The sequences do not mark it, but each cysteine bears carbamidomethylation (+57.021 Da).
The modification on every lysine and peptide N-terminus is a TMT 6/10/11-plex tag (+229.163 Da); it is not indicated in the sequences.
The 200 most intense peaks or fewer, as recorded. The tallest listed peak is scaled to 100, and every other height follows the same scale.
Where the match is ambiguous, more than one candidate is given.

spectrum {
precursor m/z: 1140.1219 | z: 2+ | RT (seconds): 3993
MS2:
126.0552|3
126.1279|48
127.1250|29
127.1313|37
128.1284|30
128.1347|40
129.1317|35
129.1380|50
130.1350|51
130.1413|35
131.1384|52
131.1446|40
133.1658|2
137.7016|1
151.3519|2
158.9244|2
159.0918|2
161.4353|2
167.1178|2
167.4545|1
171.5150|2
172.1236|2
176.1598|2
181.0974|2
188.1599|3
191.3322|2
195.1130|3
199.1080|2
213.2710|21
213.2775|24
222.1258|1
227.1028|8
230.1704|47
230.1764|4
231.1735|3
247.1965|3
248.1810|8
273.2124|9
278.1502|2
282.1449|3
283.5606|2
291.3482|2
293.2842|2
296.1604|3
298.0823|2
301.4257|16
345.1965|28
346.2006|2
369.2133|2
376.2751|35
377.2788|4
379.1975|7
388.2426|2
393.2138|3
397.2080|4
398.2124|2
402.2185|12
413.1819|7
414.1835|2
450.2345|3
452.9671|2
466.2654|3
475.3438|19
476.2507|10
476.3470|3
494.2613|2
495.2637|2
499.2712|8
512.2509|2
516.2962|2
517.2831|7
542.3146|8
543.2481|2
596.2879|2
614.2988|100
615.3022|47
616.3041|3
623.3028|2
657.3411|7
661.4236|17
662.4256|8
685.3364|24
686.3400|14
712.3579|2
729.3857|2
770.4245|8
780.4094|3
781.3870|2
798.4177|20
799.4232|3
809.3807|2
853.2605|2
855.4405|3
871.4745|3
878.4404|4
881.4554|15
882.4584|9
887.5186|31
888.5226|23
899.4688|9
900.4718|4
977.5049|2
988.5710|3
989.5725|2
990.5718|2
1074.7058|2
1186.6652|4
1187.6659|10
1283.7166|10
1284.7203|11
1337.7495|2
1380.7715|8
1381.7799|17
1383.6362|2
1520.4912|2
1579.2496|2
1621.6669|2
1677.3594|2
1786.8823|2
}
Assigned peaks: y1 +K = 376.2751, y2 +V = 475.3438, y3 +W = 661.4236, y5 +PE = 887.5186, y6 +T = 988.5710, y8 +PT = 1186.6652, y9 +P = 1283.7166, y10 +P = 1380.7715, b1 +D = 345.1965, b2 +G = 402.2185, b3 +P = 499.2712, b4 +N[+0.9840] = 614.2988, b5 +A = 685.3364, b6 +L = 798.4177, b7 +T = 899.4688, b4-H2O = 596.2879, b6-H2O = 780.4094, b6-NH3 = 781.3870, b7-H2O = 881.4554, b15-H2O = 1786.8823, a5 = 657.3411, a6 = 770.4245, a7 = 871.4745, PP-CO internal = 167.1178, TP-H2O internal = 181.0974, PP internal = 195.1130, TP internal = 199.1080, PE internal = 227.1028, TPP-H2O internal = 278.1502, TPP internal = 296.1604, TPPP internal = 393.2138, PN[+0.9840]AL internal = 397.2080, PEW internal = 413.1819, PPPTT internal = 494.2613, PEWV internal = 512.2509, PPTTPE internal = 623.3028, imm W = 159.0918, intact tag = 230.1704, reporter ion = 126.1279, reporter ion = 127.1250, reporter ion = 127.1313, reporter ion = 128.1284, reporter ion = 128.1347, reporter ion = 129.1317, reporter ion = 129.1380, reporter ion = 130.1350, reporter ion = 130.1413, reporter ion = 131.1384, reporter ion = 131.1446, intact tag M+1 = 231.1735, b1 M+1 = 346.2006, y1 M+1 = 377.2788, PEW internal M+1 = 414.1835, y2 M+1 = 476.3470, b4 M+1 = 615.3022, b4 M+2 = 616.3041, y3 M+1 = 662.4256, b5 M+1 = 686.3400, b6 M+1 = 799.4232, b7-H2O M+1 = 882.4584, y5 M+1 = 888.5226, b7 M+1 = 900.4718, y6 M+1 = 989.5725, y6 M+2 = 990.5718, y9 M+1 = 1284.7203
Best match: DGPN[+0.9840]ALTPPPTTPEWVK [0.99]
Formula: C99[13C]8H165N21[15N]2O31; Intensity explained: 82%; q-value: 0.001; Observed mass: 2278.229 Da; Residues whose order the peaks leave open: P10-T11, P13-E14

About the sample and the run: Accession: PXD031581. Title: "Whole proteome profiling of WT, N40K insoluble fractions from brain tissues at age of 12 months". The sample was sourced from Mus musculus. Conditions of this sample: run type: fraction series; material: hippocampus; time: 12 months of age; extract: RIPA-insoluble fraction (8 M urea, 2% SDS); tmt mix: wild type and N40K transgenic; fraction: 36. The protein sample was treated with trypsin for digestion. Mass spectrometer: Q Exactive HF. Fragmentation method: HCD.